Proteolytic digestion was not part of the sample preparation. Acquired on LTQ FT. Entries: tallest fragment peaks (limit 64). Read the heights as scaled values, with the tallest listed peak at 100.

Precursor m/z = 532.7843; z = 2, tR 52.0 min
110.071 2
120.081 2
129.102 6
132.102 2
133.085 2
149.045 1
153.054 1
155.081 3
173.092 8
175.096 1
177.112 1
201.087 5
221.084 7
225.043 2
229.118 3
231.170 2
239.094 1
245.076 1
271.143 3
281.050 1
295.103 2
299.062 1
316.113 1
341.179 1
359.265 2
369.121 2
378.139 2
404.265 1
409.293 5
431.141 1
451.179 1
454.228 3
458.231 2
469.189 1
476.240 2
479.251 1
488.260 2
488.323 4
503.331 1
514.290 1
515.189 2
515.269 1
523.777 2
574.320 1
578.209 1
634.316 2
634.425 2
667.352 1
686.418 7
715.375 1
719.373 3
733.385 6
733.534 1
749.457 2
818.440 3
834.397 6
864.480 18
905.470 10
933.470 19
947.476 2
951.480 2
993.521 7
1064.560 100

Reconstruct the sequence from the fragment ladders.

A neutral mass of 1063.554 Da follows from the precursor at m/z 532.7843 with charge 2+.

y series from the C-terminal end, starting value H2O + H+ (19.018):
y1 132.102: +113.084 = L/I
y2 231.170: +99.068 = V
y3 359.265: +128.095 = K
y5 634.425: +275.160 = a gap, perhaps F + K
y6 749.457: +115.032 = D
y7 864.480: +115.023 = D
y8 993.521: +129.041 = E
Delta (MH+ - last y): 71.04 = A

Stepping through the b ions from the N-terminus, beginning from a proton (1.007):
b2 201.087: +200.080 = a gap, perhaps A + E, or C + P
b3 316.113: +115.026 = D
b4 431.141: +115.028 = D
b5 578.209: +147.068 = F
b7 834.397: +256.188 = a mass that would fit K + K
b8 933.470: +99.073 = V
The gap from the last b ion to the whole peptide (MH+, less water) is 113.08, which corresponds to L/I

From b 578.209, y 359.265 and the neutral mass: 128.09 = K

matched_peptide = AEDDFKKVL; calculated_mass = 1063.555 Da. The steps do not tell L from I, so the letters chosen there are not shown by the ladders.

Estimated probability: 99%
Interpreted peaks: {"1064.56": "precursor", "933.47": "b8", "864.48": "y7", "905.47": "a8", "173.09": "a2", "993.52": "y8", "834.40": "b7", "201.09": "b2", "231.17": "y2", "359.27": "y3", "523.78": "precursor-H2O^2+", "749.46": "y6", "132.10": "y1", "488.26": "y8-H2O^2+", "634.43": "y5", "120.08": "imm F", "458.23": "b8-H2O^2+", "316.11": "b3", "578.21": "b5", "431.14": "b4", "503.33": "FKKV internal", "404.27": "FKK internal"}